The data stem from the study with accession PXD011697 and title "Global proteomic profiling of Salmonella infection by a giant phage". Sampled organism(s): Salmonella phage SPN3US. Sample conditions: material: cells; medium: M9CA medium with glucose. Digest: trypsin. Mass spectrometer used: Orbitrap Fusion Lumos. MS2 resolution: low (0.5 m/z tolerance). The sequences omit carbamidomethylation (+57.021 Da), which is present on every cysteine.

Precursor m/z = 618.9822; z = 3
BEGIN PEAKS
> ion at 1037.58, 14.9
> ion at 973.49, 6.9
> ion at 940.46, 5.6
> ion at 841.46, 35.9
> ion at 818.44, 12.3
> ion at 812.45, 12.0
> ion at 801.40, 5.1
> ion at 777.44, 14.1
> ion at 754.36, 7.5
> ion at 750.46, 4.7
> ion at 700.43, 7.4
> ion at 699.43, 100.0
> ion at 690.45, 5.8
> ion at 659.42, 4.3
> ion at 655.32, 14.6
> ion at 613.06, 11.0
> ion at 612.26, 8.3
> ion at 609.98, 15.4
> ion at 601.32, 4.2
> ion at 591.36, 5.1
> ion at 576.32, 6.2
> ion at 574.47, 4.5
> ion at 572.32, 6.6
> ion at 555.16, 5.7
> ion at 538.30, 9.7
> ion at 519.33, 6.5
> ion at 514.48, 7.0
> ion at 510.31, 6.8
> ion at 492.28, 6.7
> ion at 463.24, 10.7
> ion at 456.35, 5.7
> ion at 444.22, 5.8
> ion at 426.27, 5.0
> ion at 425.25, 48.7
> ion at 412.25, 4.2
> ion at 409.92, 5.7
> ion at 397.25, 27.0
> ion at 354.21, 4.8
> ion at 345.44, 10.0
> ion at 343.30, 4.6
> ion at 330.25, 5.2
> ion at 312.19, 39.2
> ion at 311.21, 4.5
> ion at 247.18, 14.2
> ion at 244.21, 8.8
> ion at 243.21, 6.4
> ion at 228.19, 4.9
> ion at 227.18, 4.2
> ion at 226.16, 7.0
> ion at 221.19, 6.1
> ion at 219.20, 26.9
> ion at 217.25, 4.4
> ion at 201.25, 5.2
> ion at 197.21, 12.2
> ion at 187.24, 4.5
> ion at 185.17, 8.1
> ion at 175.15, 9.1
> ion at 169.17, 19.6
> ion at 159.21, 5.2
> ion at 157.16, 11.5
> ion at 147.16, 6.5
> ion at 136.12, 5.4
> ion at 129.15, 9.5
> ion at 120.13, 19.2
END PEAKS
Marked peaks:
- 147.16: y1+ +K
- 244.21: y2+ +P
- 492.28: y4+ +M[Oxidation]T
- 655.32: y5+ +Y
- 841.46: y7+ +SV
- 940.46: y8+ +V
- 1037.58: y9+ +P
- 519.33: y9++
- 247.18: b2+ +FV
- 463.24: b4+ +TD
- 576.32: b5+ +L
- 690.45: b6+ +N
- 818.44: b7+ +Q
- 129.15: y1-H2O+
- 226.16: y2-H2O+
- 510.31: y9-H2O++
- 330.25: b3-H2O+
- 801.40: b7-NH3+
- 219.20: a2+
- 613.06: precursor-H2O+++
- 120.13: immonium F
- 136.12: immonium Y
Peptide: FVTDLNQPVSVYM[Oxidation]TPK - 0.99
Mods: oxidation on M13 | Calculated monoisotopic mass: 1853.9233 Da | Bond coverage: 11 of 15 | Precursor neutral mass: 1853.925 Da | Residues the ladder does not order: F1-V2, T3-D4, S10-V11, M13-T14